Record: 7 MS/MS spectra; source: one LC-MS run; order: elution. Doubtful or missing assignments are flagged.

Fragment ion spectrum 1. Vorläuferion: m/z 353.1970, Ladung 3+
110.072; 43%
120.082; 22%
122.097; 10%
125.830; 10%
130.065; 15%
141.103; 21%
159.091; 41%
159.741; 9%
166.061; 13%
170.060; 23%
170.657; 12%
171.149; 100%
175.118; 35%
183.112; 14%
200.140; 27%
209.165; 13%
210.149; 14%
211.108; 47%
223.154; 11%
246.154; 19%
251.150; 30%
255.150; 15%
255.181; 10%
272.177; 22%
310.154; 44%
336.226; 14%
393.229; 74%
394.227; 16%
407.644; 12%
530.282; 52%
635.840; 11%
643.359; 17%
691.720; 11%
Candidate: NLWLHFAR via the M+1 peak (prob. 0.99)
Matched peaks:
110.072	immonium H
120.082	immonium F
159.091	immonium W
175.118	y1
200.140	a2
211.108	b2-NH3
223.154	internal-LH-CO
246.154	y2
251.150	internal-LH
393.229	y3
530.282	y4
643.359	y5

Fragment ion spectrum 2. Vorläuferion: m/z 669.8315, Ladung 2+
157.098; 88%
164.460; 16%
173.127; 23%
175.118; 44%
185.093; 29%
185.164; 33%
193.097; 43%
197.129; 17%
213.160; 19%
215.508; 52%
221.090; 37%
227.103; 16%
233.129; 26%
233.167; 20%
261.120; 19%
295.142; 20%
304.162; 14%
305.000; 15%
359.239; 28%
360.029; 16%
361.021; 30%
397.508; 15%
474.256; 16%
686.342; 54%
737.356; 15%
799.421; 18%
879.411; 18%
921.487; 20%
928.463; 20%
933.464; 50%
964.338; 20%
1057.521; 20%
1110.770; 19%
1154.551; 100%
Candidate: SPPEQ(+0.98)LPDDIAR (prob. 0.99)
Matched peaks:
157.098	a2
175.118	y1
185.093	b2
227.103	internal-PE
359.239	y3
474.256	y4
686.342	y6
799.421	y7
928.463	y8
1057.521	y9
1154.551	y10

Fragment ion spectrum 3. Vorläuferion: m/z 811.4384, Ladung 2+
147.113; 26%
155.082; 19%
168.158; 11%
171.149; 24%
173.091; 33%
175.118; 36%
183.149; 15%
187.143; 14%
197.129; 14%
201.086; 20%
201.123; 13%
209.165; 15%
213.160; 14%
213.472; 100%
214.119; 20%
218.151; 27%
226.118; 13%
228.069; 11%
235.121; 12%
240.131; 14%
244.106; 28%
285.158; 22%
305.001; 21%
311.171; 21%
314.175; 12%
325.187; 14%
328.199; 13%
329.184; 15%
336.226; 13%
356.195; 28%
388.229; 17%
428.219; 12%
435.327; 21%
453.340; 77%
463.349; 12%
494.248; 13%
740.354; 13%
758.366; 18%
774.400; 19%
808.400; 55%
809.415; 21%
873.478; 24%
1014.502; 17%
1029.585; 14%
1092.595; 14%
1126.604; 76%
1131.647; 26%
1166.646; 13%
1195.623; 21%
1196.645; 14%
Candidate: GWLHPGSIVVADNVR via the M+2 peak (prob. 0.70)
Matched peaks:
175.118	y1
244.106	b2
388.229	y3
494.248	b4
1126.604	y11

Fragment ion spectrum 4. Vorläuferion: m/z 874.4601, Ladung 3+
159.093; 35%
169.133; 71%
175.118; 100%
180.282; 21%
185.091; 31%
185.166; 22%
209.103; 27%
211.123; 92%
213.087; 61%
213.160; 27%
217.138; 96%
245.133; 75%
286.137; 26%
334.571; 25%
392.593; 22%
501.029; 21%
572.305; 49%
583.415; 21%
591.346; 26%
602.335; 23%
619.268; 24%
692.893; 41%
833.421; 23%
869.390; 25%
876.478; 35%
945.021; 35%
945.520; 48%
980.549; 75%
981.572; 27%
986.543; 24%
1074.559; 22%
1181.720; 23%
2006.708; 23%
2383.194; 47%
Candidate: LMETWAHGLDVADALGVIRPATQR via the M+1 peak (prob. 0.90)
Matched peaks:
159.093	immonium W
175.118	y1
209.103	internal-AH
213.160	internal-VI
217.138	a2
245.133	b2
286.137	internal-GLD
572.305	y5
869.390	b7
876.478	y17 2+
945.021	y18 2+
945.520	y18 2+ isotope
980.549	y19 2+
1181.720	y11

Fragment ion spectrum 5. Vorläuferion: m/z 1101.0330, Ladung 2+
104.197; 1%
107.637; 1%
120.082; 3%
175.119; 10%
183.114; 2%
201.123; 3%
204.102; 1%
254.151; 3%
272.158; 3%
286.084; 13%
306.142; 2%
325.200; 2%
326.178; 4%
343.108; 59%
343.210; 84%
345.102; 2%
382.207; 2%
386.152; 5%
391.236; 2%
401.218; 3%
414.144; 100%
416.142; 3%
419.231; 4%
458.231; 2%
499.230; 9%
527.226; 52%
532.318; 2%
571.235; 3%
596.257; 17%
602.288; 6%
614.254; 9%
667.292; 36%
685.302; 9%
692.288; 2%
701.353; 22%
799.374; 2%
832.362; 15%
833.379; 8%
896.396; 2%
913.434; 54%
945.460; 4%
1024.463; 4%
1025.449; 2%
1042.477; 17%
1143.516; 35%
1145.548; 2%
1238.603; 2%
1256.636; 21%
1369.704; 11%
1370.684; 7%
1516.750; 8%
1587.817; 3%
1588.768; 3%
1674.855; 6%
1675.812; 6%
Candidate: C(+39.99)AAGAISAFLLTEPDVGSDPAR (prob. 0.70)
Matched peaks:
120.082	immonium F
175.119	y1
183.114	internal-IS-H2O
201.123	internal-IS
254.151	internal-AIS-H2O
272.158	internal-AIS
286.084	b3
306.142	internal-SAF
325.200	y3-H2O
326.178	y3-NH3
343.108	b4
343.210	y3
386.152	a5
414.144	b5
419.231	internal-ISAF
458.231	y4
499.230	a6
527.226	b6
571.235	internal-PDVGSD
596.257	b7-H2O
602.288	y6
614.254	b7
667.292	b8-H2O
685.302	b8
701.353	y7
799.374	y8-NH3
832.362	b9
896.396	y9-NH3
913.434	y9
945.460	b10
1024.463	y10-H2O
1025.449	y10-NH3
1042.477	y10
1143.516	y11
1238.603	y12-H2O
1256.636	y12
1369.704	y13
1516.750	y14
1587.817	y15
1674.855	y16

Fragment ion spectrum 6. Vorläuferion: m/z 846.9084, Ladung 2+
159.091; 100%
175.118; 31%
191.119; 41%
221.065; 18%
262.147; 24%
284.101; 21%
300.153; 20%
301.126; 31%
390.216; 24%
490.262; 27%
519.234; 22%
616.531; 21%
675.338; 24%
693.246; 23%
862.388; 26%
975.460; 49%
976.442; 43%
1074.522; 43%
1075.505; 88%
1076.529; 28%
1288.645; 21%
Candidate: AFWNVVNWADVQ(+0.98)SR (prob. 0.75); or AFWNVVN(+0.98)WADVQSR (prob. 0.10)
The doubt is over which residue is modified.
Matched peaks, taking the likeliest candidate:
159.091	immonium W
175.118	y1
191.119	a2
262.147	y2
301.126	internal-WN
490.262	y4
519.234	b4
976.442	y8
1075.505	y9
1288.645	y11

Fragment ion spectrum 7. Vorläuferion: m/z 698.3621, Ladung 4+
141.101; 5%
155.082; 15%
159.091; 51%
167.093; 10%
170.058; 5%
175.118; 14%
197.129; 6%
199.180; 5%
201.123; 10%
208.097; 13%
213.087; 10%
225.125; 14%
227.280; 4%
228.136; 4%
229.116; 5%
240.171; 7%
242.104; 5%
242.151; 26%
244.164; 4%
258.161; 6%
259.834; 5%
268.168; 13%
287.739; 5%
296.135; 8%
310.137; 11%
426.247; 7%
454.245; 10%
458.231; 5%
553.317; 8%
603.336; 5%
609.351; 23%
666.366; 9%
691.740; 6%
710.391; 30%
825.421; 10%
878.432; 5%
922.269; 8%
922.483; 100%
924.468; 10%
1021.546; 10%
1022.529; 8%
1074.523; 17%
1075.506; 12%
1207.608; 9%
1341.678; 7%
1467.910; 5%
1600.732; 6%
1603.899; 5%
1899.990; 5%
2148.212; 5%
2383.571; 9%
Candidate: LQPPN(+0.98)GYKDTTVPGIWVPDTPLSHR via the M+1 peak (prob. 0.90)
Matched peaks:
155.082	internal-PG
159.091	immonium W
175.118	y1
197.129	internal-VP
201.123	internal-TV
213.087	internal-PN(+0.98)
225.125	b2-NH3
242.151	b2
268.168	internal-PGI
454.245	internal-PGIW
553.317	internal-PGIWV
609.351	y5
710.391	y6
825.421	y7
922.483	y8
1021.546	y9
1207.608	y10

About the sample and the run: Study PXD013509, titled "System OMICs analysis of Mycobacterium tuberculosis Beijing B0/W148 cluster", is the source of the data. The sample analysed here came from Mycobacterium tuberculosis. The sample: material: cells; medium: Middlebrook 7H9 with OADC; extract: whole-cell lysate, in-gel trypsin digest. Digestion protease: trypsin. Mass spectrometer used: Q Exactive.